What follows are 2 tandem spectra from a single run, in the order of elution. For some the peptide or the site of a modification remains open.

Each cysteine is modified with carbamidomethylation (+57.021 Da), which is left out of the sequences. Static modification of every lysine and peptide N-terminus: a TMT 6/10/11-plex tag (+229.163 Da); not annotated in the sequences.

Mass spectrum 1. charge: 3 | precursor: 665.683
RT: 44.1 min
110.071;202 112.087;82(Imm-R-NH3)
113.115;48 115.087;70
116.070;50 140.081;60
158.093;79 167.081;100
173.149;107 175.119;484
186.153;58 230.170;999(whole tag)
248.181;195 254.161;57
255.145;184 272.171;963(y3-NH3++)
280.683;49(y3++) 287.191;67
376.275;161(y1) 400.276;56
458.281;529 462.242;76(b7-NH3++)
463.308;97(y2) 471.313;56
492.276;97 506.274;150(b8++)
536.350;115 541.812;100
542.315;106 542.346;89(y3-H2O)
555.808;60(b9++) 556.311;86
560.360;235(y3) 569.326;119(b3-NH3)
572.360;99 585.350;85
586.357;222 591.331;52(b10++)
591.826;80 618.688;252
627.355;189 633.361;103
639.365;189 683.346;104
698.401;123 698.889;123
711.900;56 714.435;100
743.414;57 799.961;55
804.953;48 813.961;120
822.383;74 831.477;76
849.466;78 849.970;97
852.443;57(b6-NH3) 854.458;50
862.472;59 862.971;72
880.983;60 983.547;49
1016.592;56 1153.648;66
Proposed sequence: AERPGEAAVASS(ph)PSK
ID confidence: fair
Competing matches: AERPGEAAVAS(ph)SPSK (speculative)
Source protein: Myristoylated alanine-rich C-kinase substrate (MARCKS, P29966)

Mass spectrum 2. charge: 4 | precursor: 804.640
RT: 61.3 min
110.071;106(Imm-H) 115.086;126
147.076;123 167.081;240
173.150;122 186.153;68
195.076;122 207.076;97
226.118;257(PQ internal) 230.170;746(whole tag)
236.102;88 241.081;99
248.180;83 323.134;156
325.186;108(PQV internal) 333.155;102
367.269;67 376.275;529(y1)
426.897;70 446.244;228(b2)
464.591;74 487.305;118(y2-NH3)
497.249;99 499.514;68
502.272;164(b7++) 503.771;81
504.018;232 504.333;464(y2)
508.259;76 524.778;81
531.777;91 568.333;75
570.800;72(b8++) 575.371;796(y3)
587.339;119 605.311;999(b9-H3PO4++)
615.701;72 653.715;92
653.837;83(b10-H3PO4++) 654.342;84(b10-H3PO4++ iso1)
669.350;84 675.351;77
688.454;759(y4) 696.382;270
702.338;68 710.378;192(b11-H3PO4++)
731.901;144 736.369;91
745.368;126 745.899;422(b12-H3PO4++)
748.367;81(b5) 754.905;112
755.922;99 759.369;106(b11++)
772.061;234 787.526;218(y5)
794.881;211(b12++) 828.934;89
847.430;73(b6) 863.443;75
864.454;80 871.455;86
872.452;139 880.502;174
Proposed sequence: TDSQSVRHS(ph)PIAPSS(ph)PS(ph)PQVLAQK
ID confidence: tentative
Competing matches: TDSQSVRHS(ph)PIAPS(ph)S(ph)PSPQVLAQK (speculative); TDSQSVRHS(ph)PIAPS(ph)SPS(ph)PQVLAQK (speculative)
Source protein: Inner centromere protein (INCENP, Q9NQS7)

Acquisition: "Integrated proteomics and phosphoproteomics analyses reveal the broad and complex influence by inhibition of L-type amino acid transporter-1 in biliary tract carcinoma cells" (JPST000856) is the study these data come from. The biological source of the sample is Homo sapiens. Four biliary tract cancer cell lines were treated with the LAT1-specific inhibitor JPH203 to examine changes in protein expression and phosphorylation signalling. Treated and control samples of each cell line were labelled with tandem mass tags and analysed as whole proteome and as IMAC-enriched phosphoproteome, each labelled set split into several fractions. Conditions of this sample: strain: HuCCT1; material: biliary tract cancer cells; extract: IMAC phosphopeptide enrichment. Digested with trypsin. Recorded on Q Exactive.